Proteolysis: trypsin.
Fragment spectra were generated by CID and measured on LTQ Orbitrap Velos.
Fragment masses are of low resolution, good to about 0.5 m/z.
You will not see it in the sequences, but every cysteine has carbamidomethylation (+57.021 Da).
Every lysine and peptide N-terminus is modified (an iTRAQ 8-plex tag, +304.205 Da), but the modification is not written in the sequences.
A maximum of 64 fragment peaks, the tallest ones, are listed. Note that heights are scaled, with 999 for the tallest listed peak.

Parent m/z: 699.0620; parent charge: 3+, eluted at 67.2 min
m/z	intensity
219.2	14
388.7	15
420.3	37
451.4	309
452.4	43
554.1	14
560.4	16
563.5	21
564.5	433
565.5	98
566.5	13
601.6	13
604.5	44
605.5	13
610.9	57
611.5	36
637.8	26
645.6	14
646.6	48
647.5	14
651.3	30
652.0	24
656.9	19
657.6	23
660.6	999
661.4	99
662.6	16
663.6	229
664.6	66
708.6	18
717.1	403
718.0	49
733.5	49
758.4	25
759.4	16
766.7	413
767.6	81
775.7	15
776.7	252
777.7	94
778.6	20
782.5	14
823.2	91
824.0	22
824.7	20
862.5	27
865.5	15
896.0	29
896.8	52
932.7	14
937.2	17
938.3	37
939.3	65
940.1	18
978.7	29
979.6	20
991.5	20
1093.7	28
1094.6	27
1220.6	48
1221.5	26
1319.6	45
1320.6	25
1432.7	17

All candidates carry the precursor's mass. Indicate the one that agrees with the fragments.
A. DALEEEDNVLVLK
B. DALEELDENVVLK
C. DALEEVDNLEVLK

DALEEEDNVLVLK, candidate A.

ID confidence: firm, 99%
Marked peaks: b1 (420.3), y1 (451.4), y1 M+1 (452.4), y2 (564.5), y2 M+1 (565.5), b3 (604.5), b3 M+1 (605.5), b8 2+ (610.9), y3-NH3 (646.6), y3-NH3 M+1 (647.5), b9-H2O 2+ (651.3), b9 2+ (660.6), y3 (663.6), y3 M+1 (664.6), b10 2+ (717.1), b4 (733.5), b11 2+ (766.7), y4 (776.7), y4 M+1 (777.7), b12 2+ (823.2), b5 (862.5), b8 (1220.6), b8 M+1 (1221.5), b9 (1319.6), b9 M+1 (1320.6)